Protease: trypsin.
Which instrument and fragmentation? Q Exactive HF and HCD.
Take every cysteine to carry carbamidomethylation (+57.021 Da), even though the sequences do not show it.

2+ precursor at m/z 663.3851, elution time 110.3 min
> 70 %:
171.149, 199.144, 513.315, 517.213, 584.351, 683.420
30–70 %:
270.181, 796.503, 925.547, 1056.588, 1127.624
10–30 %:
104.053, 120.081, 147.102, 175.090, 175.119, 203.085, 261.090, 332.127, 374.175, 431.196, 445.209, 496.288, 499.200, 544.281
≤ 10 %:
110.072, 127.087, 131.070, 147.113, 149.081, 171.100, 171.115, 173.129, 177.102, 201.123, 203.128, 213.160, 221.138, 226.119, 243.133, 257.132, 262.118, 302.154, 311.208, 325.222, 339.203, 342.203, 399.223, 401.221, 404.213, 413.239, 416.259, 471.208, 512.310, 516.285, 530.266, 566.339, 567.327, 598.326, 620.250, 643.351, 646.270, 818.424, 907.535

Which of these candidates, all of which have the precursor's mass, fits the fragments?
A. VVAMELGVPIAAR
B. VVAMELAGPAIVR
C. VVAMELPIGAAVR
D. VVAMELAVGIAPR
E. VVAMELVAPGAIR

E fits best.

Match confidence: very high, 99%
Interpreted peaks:
171.149: a_2
199.144: b_2
584.351: y_6
683.420: y_7
513.315: y_5
270.181: b_3
796.503: y_8
925.547: y_9
1127.624: y_11
1056.588: y_10
203.085: int. AM
332.127: int. AME
175.119: y_1
175.090: int. AM-28
261.090: int. ME
445.209: int. AMEL
496.288: y_5-17
431.196: int. VAME
374.175: int. MEL
104.053: immonium M
643.351: b_6
567.327: y_6-17
530.266: b_5
243.133: int. EL
413.239: int. ELVA
226.119: int. APG
302.154: int. VAM
339.203: int. PGAI
401.221: b_4
907.535: y_9-18
342.203: int. ELV
213.160: int. LV
416.259: y_4